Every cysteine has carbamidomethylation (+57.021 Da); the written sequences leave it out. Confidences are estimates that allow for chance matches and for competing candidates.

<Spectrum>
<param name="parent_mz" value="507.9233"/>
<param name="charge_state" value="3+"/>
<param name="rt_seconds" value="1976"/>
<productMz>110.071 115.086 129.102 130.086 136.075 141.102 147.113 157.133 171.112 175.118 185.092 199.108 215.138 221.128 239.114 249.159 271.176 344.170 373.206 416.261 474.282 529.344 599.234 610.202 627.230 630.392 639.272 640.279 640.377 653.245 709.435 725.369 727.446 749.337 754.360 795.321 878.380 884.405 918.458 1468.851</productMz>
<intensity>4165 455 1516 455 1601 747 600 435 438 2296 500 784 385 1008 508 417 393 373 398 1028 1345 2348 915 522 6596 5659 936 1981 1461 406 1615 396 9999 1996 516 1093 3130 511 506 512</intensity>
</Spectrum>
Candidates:
- CNHSGAPAPTLQIR [strong]
PTMs: only the fixed ones
Molecular formula: C63H104N22O20S
Monoisotopic mass: 1520.7518 Da
Precursor mass error: -2.4 ppm
Intensity explained: 63%
Bonds covered: 6 of 13
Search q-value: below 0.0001
From protein: long-chain-fatty-acid--CoA ligase (A0A3Q0KJU6)
Residues: 516-529
Residues the ladder does not order: C1-A6, P7-A8, Q12-I13
Matched peaks: 175.12 (y1 +R); 416.26 (y3 +QI); 529.34 (y4 +L); 630.39 (y5 +T); 727.45 (y6 +P); 627.23 (b6); 795.32 (b8 +PA); 271.18 (y2-NH3); 709.44 (y6-H2O); 610.20 (b6-NH3); 599.23 (a6); 171.11 (int PT-CO); 199.11 (int PT); 215.14 (int TL); 110.07 (imm H)

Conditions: Origin (species): Schistosoma mansoni. Sample details: material: esophageal fragment of adult worm; time: adult, 45 days after mouse infection. Digestion enzyme: trypsin. Instrument: Q Exactive HF.